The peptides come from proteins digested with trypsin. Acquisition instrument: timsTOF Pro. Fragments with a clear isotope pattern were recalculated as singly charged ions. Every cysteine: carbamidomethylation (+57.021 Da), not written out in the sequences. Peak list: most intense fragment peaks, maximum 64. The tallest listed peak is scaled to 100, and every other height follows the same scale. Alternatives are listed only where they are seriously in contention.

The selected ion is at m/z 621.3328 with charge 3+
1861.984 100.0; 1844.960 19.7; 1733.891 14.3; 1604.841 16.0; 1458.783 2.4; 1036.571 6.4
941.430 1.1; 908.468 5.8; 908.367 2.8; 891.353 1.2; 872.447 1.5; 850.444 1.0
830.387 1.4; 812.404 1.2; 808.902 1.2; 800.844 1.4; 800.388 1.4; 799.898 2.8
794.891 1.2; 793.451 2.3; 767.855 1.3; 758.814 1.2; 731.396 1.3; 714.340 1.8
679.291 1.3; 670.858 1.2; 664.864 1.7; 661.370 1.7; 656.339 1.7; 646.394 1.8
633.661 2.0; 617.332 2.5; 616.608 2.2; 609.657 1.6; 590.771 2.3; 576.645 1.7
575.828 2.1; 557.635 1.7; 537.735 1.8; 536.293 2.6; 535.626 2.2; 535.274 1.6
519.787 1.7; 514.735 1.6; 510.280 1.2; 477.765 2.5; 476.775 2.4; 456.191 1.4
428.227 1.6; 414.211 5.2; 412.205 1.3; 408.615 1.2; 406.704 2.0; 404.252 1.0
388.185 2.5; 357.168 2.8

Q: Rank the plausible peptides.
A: KEFGGGHIKDELFGTVK (high)

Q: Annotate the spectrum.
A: 404.252 is y4 | 793.451 is y7 | 908.468 is y8 | 1036.571 is y9 | 1604.841 is y15 | 1733.891 is y16 | 357.168 is b7²⁺ | 477.765 is b9²⁺ | 535.274 is b10²⁺ | 656.339 is b12²⁺ | 808.902 is b15²⁺ | 646.394 is y6-H2O | 510.280 is y9-NH3²⁺ | 388.185 is b3-NH3 | 799.898 is b15-H2O²⁺ | 800.388 is b15-NH3²⁺ | 1861.984 is parent

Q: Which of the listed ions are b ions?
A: b7, b9, b10, b12 and b15.